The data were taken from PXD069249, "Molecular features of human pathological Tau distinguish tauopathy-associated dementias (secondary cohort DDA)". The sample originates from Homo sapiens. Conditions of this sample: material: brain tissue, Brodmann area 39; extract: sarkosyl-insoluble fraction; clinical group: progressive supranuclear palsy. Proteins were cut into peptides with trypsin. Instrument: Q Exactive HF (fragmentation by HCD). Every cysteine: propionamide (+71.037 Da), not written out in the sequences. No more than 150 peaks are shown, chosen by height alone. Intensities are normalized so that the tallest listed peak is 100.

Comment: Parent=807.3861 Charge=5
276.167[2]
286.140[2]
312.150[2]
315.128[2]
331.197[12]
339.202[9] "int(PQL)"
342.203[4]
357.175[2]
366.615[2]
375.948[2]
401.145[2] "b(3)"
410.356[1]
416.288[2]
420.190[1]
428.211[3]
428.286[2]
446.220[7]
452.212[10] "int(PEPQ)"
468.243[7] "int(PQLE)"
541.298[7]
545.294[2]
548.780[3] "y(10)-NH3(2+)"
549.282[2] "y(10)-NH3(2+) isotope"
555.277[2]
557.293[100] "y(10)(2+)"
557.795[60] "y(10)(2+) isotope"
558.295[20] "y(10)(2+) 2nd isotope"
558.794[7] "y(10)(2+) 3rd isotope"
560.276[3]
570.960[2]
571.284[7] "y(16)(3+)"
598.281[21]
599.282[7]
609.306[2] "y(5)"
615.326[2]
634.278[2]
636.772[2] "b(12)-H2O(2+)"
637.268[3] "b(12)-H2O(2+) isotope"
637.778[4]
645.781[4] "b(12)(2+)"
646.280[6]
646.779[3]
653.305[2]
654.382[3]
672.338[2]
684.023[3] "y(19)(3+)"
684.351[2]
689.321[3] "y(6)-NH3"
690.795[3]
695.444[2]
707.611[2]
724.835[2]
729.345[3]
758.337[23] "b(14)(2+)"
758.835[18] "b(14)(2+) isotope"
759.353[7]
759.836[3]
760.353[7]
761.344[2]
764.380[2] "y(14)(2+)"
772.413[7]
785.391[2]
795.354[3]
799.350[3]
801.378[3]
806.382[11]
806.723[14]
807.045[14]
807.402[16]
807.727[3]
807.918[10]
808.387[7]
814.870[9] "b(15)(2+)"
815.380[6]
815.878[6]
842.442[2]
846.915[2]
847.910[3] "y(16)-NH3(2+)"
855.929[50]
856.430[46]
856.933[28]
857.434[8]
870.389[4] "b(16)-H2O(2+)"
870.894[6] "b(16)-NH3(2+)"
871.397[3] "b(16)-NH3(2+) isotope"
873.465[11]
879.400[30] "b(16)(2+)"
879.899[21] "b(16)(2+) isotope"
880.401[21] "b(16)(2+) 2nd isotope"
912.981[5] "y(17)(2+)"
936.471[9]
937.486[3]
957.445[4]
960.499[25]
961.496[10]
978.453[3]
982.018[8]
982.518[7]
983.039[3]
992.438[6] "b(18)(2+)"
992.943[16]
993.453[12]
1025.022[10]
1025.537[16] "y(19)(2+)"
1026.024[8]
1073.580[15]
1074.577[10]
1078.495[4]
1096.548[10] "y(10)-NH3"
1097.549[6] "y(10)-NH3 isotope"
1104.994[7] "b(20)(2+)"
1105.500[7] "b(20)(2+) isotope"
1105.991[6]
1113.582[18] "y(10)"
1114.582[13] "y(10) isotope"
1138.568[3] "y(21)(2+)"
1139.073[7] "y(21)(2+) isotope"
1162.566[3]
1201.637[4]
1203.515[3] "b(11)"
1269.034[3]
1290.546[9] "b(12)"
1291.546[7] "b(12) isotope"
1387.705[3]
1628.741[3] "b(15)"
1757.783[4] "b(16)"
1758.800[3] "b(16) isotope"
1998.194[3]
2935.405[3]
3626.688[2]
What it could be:
#1 CPEHLTDHGAASPQLEPEPQIPSGQ(+0.98)LDPGPRPPSYSR	outside chance
#2 CPEHLTDHGAASPQLEPEPQ(+0.98)IPSGQLDPGPRPPSYSR	outside chance
#3 CPEHLTDHGAASPQLEPEPQIPSGQLDPGPRPPSYSR at M+1	outside chance